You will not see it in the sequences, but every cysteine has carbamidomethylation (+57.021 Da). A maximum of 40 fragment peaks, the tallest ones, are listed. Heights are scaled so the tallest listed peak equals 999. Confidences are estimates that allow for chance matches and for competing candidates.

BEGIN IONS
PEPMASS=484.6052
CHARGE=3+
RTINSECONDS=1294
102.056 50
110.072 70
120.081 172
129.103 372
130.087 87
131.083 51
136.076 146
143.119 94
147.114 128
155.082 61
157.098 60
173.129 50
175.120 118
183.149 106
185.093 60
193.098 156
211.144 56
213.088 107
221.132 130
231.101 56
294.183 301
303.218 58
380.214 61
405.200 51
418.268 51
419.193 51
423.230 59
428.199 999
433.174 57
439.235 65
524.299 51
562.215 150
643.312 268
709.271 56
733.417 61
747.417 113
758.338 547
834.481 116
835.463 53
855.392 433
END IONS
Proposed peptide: GVTFNVTTVD[+14.0157]TKR - unlikely or GVTFNVTTVDTK[+14.0157]R - unlikely or RGKYTTLNLEEK - unlikely
Marked peaks, taking the likeliest candidate:
120.081: F immonium
129.103: a2
157.098: b2
175.120: y1
303.218: y2
524.299: y9^2
733.417: y6
834.481: y7

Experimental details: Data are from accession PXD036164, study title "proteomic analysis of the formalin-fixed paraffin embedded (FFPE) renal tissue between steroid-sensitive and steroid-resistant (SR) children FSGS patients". Sample organism: Homo sapiens. Conditions of this sample: material: kidney biopsy, formalin-fixed paraffin-embedded; clinical group: focal segmental glomerulosclerosis (children). Cleaved with trypsin. Instrument used: Q Exactive HF. Fragmentation used: HCD.